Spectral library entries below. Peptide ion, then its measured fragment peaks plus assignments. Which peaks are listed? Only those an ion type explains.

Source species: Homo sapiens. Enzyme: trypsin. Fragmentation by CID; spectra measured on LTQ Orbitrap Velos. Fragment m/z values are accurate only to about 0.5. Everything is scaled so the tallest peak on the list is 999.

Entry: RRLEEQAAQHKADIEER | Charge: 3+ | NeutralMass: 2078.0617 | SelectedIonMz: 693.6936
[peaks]
- 304.26,381 y2
- 478.03,71 b8++
- 499.59,120 y8++
- 542.06,188 b9++
- 546.32,498 y4
- 547.31,128 y4 M+1
- 555.40,78 b4
- 601.62,86 b10-H2O++
- 610.52,239 b10++
- 625.36,64 y11-H2O++
- 644.27,85 y5-NH3
- 656.44,60 a5
- 701.13,88 b12-H2O++
- 732.47,304 y6
- 733.39,136 y6 M+1
- 762.90,73 y13++
- 767.60,847 b13++
- 860.49,355 y7
- 861.49,127 y7 M+1
- 866.49,88 b7-NH3
- 888.79,999 b15++
- 997.52,116 y8
- 998.56,75 y8 M+1
Certainty: high